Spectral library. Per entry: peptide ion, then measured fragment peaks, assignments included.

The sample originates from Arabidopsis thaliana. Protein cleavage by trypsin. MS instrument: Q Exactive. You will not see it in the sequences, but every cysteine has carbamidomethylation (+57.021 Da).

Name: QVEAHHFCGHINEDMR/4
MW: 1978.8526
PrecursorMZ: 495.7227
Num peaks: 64
120.082 133 imm F
129.103 207
130.087 77
136.076 89
144.081 63
147.113 140
155.118 61
158.093 57 y1-NH3
167.093 82
175.120 222 y1
181.109 59 AH-CO internal
182.130 133
183.114 539
192.078 36
200.140 90 a2
201.125 54
209.104 176 AH internal
210.125 72 b2-H2O
211.109 75 b2-NH3
211.145 60
215.141 56
234.146 74
251.151 58 HI internal
253.131 183
261.202 52
285.137 83 HF internal
289.133 52 y2-NH3
306.161 999 y2
320.131 70
338.147 67 EAH internal
339.168 88 b3-H2O
386.508 174
410.208 114 b4-H2O
421.187 63 y3
431.140 58
465.697 124
472.539 91 y11³⁺
474.192 65
474.702 73
477.746 68
502.188 61 HFCG internal
519.266 86
535.250 69
547.268 107 b5-H2O
548.252 72 b5-NH3
550.229 111 y4
566.242 35 y9²⁺
579.256 221
579.754 243
593.258 86 b10-H2O²⁺
593.752 151 b10-NH3²⁺
611.253 67
639.252 67
639.774 161 y10²⁺
647.246 74 y5-NH3
664.276 470 y5
675.240 102
708.307 172 y11²⁺
748.352 60
777.359 238 y6
781.428 116
782.418 73
1049.428 71 b9-NH3
1131.470 88 y9
Match confidence: 99%

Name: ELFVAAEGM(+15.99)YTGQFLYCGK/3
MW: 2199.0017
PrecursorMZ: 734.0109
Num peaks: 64
120.082 999 imm F
129.103 84 y1-H2O
130.087 38 y1-NH3
133.044 30 imm C(cam)
136.076 116 imm Y
143.118 45 VA-CO internal
147.113 58 y1
171.114 33 VA internal
175.120 36
185.093 28
185.166 39
186.088 81 GQ internal
187.145 75
197.130 39
201.124 41
204.136 45 y2
215.140 115 a2
218.151 55
219.151 39
243.136 90 b2
261.974 214
286.141 37
289.163 82
315.130 51
364.167 100 y3
365.220 43
372.193 49 b3-H2O
385.208 27
389.183 34
390.201 38 b3
403.197 38
404.013 29
409.043 295
437.038 60
452.252 33
461.212 52
527.231 97 y4
537.278 26
549.306 250
560.283 40
565.273 27
640.313 69 y5
659.326 27
662.403 48
668.335 41
705.335 31
707.352 54
787.381 87 y6
822.416 73
969.493 47
970.478 32
972.466 87 y8
973.483 46
974.454 33
986.487 30
1010.466 58
1040.537 39
1073.506 58 y9
1111.571 53
1112.559 34
1198.594 102
1236.578 26 y10
1335.671 48
1336.646 28
Match confidence: 99%

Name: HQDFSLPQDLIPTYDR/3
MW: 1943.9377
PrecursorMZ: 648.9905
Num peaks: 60
120.082 157 imm F
129.104 73
130.088 57
133.045 20
136.076 152 imm Y
141.103 25
143.083 18
147.114 66
169.098 35
171.116 21
175.120 215 y1
183.115 19 SL-H2O internal
183.152 20 LP-CO internal
201.126 21 SL internal
211.146 21 LP internal
218.152 22
226.120 131 PQ internal
228.136 179
244.094 20 QD internal
266.128 31 b2
284.126 37
324.122 70
326.161 87 y5²⁺
331.238 19
341.147 495 PQD internal
341.220 35
381.151 36 b3
453.210 34 y3
454.231 72 LPQD internal
526.255 24
528.223 27 b4
554.263 66 y4
558.362 29
586.337 26
591.282 23 b10²⁺
591.851 131
597.246 77 b5-H2O
615.265 39 b5
633.306 62 y5-H2O
634.299 27 y5-NH3
651.314 999 y5
657.434 36
682.334 34
693.301 22
700.341 37 a6
710.330 229 b6-H2O
728.342 375 b6
744.441 101
764.394 124 y6
792.401 28
843.510 134
853.456 38
877.483 67 y7
915.462 25
956.594 94
992.502 109 y8
1014.585 71
1068.476 172 b9
1085.630 78
1181.561 68 b10
Match confidence: 99%

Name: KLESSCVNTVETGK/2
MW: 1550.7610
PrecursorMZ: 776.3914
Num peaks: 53
129.103 999 y1-H2O
130.088 69 y1-NH3
147.114 183 y1
171.114 25
186.125 81 y2-H2O
187.108 29 y2-NH3
197.166 91
201.124 27 TV internal
204.135 274 y2
213.123 31
214.193 27 a2
224.176 48 b2-H2O
225.161 27 b2-NH3
242.187 135 b2
244.095 24
305.184 460 y3
325.226 29
330.166 24 LES internal
353.221 88 b3-H2O
371.230 100 b3
416.212 137 y4-H2O
434.227 311 y4
501.239 41 b9-H2O²⁺
510.250 41 b9²⁺
533.294 122 y5
547.331 29
634.342 93 y6
705.318 46 b6
713.429 154
748.385 191 y7
758.370 39
758.884 45
767.387 150 precursor-H2O²⁺
804.395 127 b7
847.451 105 y8
859.358 35
918.429 42 b8
1007.480 95 y9
1019.483 102 b9
1094.518 146 y10
1096.506 29
1100.548 30 b10-H2O
1118.556 120 b10
1181.552 306 y11
1183.541 27
1247.590 121 b11
1292.574 82 y12-H2O
1293.560 27 y12-NH3
1310.593 461 y12
1405.675 30 b13
1423.676 214 y13
1424.662 99
1425.702 28
Match confidence: 99%

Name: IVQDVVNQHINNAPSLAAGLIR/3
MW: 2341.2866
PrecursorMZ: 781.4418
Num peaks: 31
120.081 216
129.103 103
136.076 70
175.119 188 y1
185.166 540 a2
213.161 203 b2
228.136 66 VQ internal
244.095 155 QD internal
277.117 49
343.164 217 VQD internal
424.185 53
449.282 53 y9²⁺
458.312 64 y4
479.231 58
529.345 170 y5
600.384 176 y6
800.502 100 y8
845.467 78
894.509 96 y17²⁺
895.497 63
897.554 999 y9
944.034 72 y18²⁺
968.598 196 y10
1002.039 170
1048.546 92
1057.068 221 y20-NH3²⁺
1062.335 89
1082.637 80 y11
1196.689 374 y12
1310.769 73
1446.793 87
Match confidence: 99%